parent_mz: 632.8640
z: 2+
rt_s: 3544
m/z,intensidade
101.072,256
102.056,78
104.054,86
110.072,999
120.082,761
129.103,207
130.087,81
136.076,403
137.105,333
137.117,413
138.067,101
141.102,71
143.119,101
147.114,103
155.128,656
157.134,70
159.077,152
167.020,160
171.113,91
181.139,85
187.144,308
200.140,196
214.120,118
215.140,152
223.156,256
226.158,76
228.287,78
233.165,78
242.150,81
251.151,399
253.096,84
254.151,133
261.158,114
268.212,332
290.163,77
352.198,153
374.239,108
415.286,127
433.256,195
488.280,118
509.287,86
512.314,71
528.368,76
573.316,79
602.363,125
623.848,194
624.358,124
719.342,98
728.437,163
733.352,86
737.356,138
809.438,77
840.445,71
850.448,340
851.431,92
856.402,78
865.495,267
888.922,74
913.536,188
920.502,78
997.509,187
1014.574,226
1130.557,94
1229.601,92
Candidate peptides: {"GTLQHAEIFLK(+8)": 0.99}
Error: +5.4 ppm
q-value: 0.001
Taxon: Homo sapiens
Order taken from the database: G1-T2, L3-Q4, A6-E7
Fragment assignments: 110.072 (imm(H)), 120.082 (imm(F)), 155.128 (y1), 137.117 (y1-H2O), 850.448 (b8), 268.212 (y2), 187.144 (int TL-CO), 865.495 (y7), 101.072 (imm(Q)), 433.256 (y7++), 623.848 (parent-H2O++), 997.509 (b9), 728.437 (y6), 159.077 (b2), 215.140 (int TL), 737.356 (b7), 254.151 (b3-H2O), 415.286 (y3), 624.358 (parent-NH3++), 488.280 (y8-H2O++), 719.342 (b7-H2O), 242.150 (int LQ), 102.056 (imm(E)), 528.368 (y4)

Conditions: The sample originates from Homo sapiens. Conditions of this sample: strain: SNU-16; material: cells; health: stomach cancer; fraction: fraction 6. Enzyme: trypsin. Peptides were fragmented with HCD and the spectra were recorded on Q Exactive.